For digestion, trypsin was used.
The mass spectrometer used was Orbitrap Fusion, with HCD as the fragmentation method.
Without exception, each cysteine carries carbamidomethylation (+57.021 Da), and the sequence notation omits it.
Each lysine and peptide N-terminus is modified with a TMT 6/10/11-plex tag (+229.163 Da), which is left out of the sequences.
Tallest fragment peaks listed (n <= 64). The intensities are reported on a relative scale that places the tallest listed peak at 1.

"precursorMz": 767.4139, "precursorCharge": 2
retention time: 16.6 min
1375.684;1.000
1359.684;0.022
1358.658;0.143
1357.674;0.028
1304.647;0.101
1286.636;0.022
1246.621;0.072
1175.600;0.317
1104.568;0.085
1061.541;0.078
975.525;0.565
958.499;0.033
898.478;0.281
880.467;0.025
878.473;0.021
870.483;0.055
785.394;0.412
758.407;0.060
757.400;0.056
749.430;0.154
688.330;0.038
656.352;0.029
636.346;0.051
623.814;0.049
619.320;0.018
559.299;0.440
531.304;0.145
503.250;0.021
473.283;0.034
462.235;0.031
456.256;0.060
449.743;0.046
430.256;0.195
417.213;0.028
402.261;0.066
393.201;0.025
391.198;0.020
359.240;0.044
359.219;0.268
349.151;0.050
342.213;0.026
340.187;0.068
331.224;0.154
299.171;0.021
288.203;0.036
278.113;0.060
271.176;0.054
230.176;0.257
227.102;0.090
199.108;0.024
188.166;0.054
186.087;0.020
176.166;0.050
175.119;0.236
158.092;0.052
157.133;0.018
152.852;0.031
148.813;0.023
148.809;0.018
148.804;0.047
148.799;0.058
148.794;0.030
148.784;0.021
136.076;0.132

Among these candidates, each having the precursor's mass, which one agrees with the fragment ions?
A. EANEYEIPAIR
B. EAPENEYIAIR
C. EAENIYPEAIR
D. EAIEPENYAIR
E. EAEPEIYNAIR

E = EAEPEIYNAIR.

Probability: 99%
Explained peaks:
  175.119 y1
  288.203 y2
  359.240 y3
  473.283 y4
  636.346 y5
  749.430 y6
  878.473 y7
  975.525 y8
  1104.568 y9
  359.219 b1
  430.256 b2
  559.299 b3
  656.352 b4
  785.394 b5
  898.478 b6
  1061.541 b7
  1175.600 b8
  1246.621 b9
  1359.684 b10
  158.092 y1-17
  271.176 y2-17
  342.213 y3-17
  456.256 y4-17
  619.320 y5-17
  958.499 y8-17
  880.467 b6-18
  331.224 a1
  402.261 a2
  531.304 a3
  870.483 a6
  758.407 precursor-18^2
  186.087 int(NA)
  199.108 int(EP-28)
  227.102 int(EP)
  278.113 int(YN)
  299.171 int(NAI)
  340.187 int(PEI)
  349.151 int(YNA)
  391.198 int(IYN)
  462.235 int(IYNA)
  503.250 int(PEIY)
  688.330 int(PEIYNA)
  136.076 imm Y